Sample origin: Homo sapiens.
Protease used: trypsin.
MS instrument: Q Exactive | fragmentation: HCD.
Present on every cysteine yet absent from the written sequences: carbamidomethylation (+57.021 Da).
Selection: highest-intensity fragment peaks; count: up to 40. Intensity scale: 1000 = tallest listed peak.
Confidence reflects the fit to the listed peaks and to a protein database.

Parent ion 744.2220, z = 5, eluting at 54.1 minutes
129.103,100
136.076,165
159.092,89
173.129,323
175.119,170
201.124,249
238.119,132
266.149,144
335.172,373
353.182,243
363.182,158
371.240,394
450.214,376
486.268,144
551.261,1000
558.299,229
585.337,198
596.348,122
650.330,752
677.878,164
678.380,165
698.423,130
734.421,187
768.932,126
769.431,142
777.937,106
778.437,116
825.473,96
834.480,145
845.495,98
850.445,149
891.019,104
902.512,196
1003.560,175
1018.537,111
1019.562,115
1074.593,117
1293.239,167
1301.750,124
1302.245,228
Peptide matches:
* HKKNLLEVQTYISILQQIIHTTPPASIVTSGMR (90%)
Mods: none; Molecular formula: C166H278N46O48S; Calculated monoisotopic mass: 3716.0447 Da; Intensity explained: 79%; Bonds covered: 14 of 32; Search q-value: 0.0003; Source protein: Filensin (BFSP1, Q12934); Species: Homo sapiens; Measured neutral mass: 3716.074 Da
Interpreted peaks: 175.12 = y1; 363.18 = y3; 450.21 = y4; 551.26 = y5; 650.33 = y6; 850.45 = y8; 1018.54 = y10; 558.30 = y11++; 596.35 = b10++; 677.88 = b11++; 734.42 = b12++; 777.94 = b13++; 834.48 = b14++; 891.02 = b15++; 1301.75 = b22++; 845.50 = b7-H2O; 768.93 = b13-H2O++; 769.43 = b13-NH3++; 825.47 = b14-H2O++; 1293.24 = b22-NH3++; 173.13 = int IS-CO; 201.12 = int IS; 266.15 = int PPA; 353.18 = int PPAS; 371.24 = int KKN; 136.08 = Imm-Y; 678.38 = b11++ M+1; 778.44 = b13++ M+1; 1302.25 = b22++ M+1